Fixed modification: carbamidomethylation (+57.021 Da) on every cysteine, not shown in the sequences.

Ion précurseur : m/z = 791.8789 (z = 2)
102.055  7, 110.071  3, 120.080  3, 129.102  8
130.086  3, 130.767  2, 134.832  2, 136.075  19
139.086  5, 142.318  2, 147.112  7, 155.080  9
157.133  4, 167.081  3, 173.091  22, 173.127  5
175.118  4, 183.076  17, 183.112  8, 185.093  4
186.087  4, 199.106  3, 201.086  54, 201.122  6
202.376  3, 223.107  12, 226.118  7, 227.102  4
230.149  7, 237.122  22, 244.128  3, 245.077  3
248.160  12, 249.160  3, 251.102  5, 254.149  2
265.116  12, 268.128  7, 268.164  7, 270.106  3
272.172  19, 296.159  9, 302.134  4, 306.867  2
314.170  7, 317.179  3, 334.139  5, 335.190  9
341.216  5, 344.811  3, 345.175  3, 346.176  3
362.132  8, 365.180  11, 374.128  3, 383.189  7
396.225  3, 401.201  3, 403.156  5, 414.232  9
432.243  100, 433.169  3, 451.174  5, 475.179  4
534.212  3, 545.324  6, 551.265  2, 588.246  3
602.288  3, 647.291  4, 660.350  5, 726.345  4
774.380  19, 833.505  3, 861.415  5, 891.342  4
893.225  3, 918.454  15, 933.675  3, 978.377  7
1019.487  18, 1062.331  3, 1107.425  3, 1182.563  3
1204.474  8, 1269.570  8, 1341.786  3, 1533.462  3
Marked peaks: no assignments
Suggested sequence: not identified
Precursor neutral mass: 1581.743 Da

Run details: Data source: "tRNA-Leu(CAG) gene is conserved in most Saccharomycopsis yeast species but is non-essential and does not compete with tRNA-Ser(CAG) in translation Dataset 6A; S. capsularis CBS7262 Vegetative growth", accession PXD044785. Sample: Saccharomycopsis capsularis. Conditions of this sample: strain: CBS7262; material: cells; time: vegetative growth, 3 days; medium: YPD agar. The protease used was trypsin. Fragmentation: HCD; instrument: Q Exactive.